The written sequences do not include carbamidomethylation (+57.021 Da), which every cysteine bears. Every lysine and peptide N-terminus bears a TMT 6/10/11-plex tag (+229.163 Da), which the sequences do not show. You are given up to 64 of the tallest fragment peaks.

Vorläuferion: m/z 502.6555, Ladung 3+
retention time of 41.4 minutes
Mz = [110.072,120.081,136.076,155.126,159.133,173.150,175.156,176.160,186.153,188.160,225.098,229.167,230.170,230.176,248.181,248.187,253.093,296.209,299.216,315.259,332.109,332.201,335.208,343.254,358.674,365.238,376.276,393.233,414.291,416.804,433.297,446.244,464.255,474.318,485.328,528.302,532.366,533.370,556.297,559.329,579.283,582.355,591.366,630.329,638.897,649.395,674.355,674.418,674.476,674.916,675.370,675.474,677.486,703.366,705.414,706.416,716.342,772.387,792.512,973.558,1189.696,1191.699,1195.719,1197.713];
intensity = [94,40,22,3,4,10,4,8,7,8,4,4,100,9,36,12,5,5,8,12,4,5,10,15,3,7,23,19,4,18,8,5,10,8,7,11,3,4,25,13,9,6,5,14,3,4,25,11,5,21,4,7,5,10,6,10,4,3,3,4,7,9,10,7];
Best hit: LTDDVKK (fairly high, 95%)
Modified residues: only the fixed ones
Monoisotopic mass: 1504.9433 Da
Precursor mass error: +0.9 ppm
Matched intensity: 28%
Cleavages seen: 4 of 6
Source protein: Splicing factor 3B subunit 2 (SF3B2, Q13435)
Protein positions: 395-401
Neutral mass: 1504.945 Da
Order not fixed by the main ion series: T2-D3, V5-K6
Peaks accounted for:
* 376.276 = y1
* 416.804 = y3 2+
* 474.318 = y4 2+
* 582.355 = y6 2+
* 343.254 = b1
* 559.329 = b3
* 674.355 = b4
* 315.259 = a1
* 230.170 = tag ion

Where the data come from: Source organism: Homo sapiens. Experimental condition: run type: fraction series; material: cells; fraction: 4. Peptides were produced with trypsin as the protease. Peptides were fragmented with HCD and the spectra were recorded on Q Exactive HF.